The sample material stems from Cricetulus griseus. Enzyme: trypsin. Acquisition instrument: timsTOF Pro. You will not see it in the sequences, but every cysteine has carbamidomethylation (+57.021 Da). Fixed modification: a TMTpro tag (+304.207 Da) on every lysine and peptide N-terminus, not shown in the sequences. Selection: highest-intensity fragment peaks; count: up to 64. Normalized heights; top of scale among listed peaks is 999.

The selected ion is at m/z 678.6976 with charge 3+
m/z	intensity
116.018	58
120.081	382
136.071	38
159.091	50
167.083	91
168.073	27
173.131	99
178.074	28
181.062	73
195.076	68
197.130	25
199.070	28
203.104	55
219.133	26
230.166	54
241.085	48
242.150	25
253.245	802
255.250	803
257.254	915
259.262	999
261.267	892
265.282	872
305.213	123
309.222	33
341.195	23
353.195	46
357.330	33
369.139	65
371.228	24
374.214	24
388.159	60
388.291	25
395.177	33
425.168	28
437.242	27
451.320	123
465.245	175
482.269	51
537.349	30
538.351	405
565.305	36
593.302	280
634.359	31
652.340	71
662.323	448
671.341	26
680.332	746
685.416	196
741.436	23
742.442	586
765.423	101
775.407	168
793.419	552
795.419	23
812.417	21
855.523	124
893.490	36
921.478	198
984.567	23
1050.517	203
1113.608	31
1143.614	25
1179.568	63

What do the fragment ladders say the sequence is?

The precursor sits at m/z 678.6976 with charge 3+, so the neutral mass is 2033.071 Da.

y ladder, starting at 19.018 for water plus a proton, read from the C-terminus:
y1 451.320: +432.302 = K(+304.21)
y2 538.351: +87.031 = S
y3 685.416: +147.065 = F
y4 742.442: +57.026 = G
y5 855.523: +113.081 = L/I
y6 984.567: +129.044 = E
y7 1113.608: +129.041 = E
Subtracting the last y ion from MH+: 920.47 = an unresolved gap

Take a proton (1.007) as the start and read the b series from the N-terminus:
b1 465.245: +464.238 = C(+57.02) with the terminal +304.21
b2 593.302: +128.057 = Q
b3 680.332: +87.030 = S
b4 793.419: +113.087 = L/I
b5 921.478: +128.059 = Q
b6 1050.517: +129.039 = E
b7 1179.568: +129.051 = E

Spectrum assigned to CQSLQEELGFSK (calc. 2033.075 Da). The ladders do not distinguish L from I.

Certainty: 99%
Labelled peaks: 680.332 is b3, 742.442 is y4, 793.419 is b4, 662.323 is b3-H2O, 538.351 is y2, 120.081 is immonium F, 593.302 is b2, 1050.517 is b6, 921.478 is b5, 685.416 is y3, 465.245 is b1, 775.407 is b4-H2O, 855.523 is y5, 305.213 is tag ion, 451.320 is y1, 765.423 is a4, 652.340 is a3, 1179.568 is b7, 565.305 is a2, 1113.608 is y7, 242.150 is internal LQ, 984.567 is y6